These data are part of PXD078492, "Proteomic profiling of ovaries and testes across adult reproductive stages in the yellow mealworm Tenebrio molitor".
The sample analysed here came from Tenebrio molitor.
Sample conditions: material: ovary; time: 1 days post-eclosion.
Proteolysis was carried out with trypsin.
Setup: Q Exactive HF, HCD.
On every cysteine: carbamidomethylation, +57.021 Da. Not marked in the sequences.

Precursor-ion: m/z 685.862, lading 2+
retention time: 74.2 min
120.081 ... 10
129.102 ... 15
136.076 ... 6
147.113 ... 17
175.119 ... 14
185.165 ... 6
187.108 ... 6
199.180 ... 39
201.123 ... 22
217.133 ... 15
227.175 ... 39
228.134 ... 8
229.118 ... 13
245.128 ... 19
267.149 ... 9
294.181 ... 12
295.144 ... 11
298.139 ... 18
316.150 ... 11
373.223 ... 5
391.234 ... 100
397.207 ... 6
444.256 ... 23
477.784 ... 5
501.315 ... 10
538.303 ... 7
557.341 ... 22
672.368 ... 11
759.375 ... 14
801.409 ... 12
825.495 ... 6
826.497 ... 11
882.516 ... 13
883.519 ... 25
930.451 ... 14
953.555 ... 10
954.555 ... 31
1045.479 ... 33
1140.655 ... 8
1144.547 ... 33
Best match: ILVDEEDLPATR
P(correct): 99%
Chemical formula: C59H99N15O22
Monoisotopic mass: 1369.7089 Da
Explained intensity: 35%
Backbone bonds with an ion: 8 of 11
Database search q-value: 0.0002
Species: Tenebrio molitor
Labelled peaks: 175.12 -> y(1); 444.26 -> y(4); 557.34 -> y(5); 672.37 -> y(6); 801.41 -> y(7); 930.45 -> y(8); 1045.48 -> y(9); 1144.55 -> y(10); 227.18 -> b(2); 199.18 -> a(2); 397.21 -> internal-DLPA